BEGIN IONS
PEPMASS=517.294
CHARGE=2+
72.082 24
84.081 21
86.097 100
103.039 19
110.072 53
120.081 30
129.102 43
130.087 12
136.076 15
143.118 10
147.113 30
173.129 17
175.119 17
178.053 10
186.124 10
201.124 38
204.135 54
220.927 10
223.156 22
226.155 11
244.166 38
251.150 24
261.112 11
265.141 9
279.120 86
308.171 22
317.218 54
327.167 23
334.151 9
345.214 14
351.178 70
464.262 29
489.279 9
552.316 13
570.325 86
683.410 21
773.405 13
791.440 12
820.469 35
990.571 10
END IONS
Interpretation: [Carbamyl]-GIHIPQTPK
Certainty: fairly high, 85%
Not ruled out: something unlisted, very low, 15%
Calculated monoisotopic mass: 1032.5716 Da
Share of listed intensity explained: 58%
Backbone bonds with an ion: 6 of 8
Protein match: Pleiotropic ABC efflux transporter of multiple drugs (PDR5, P33302)
Protein positions: 437-445
Precursor neutral mass: 1032.573 Da
Residues whose order the peaks leave open: G1-I2, P5-Q6
Marked peaks:
- 84.081: imm(K-NH3)
- 86.097: imm(L/I)
- 110.072: imm(H)
- 129.102: y1-H2O+
- 130.087: y1-NH3+
- 147.113: y1+
- 186.124: a2+
- 223.156: internal IH-CO
- 226.155: y2-H2O+
- 244.166: y2+
- 251.150: internal IH
- 327.167: internal PQT
- 345.214: y3+
- 351.178: b3+
- 464.262: b4+
- 552.316: y5-H2O+
- 570.325: y5+
- 683.410: y6+
- 820.469: y7+

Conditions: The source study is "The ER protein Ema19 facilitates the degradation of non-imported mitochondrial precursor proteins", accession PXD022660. Species in the dataset: Chlamydomonas reinhardtii and Saccharomyces cerevisiae. Experimental condition: material: cell lysate; medium: full medium with 2% glucose; extract: GFP-Trap co-immunoprecipitation, on-bead tryptic digest. Proteolytic enzyme: trypsin. Source instrument: Q Exactive HF. Fragment peaks have been charge-reduced to 1+ wherever their charge could be determined.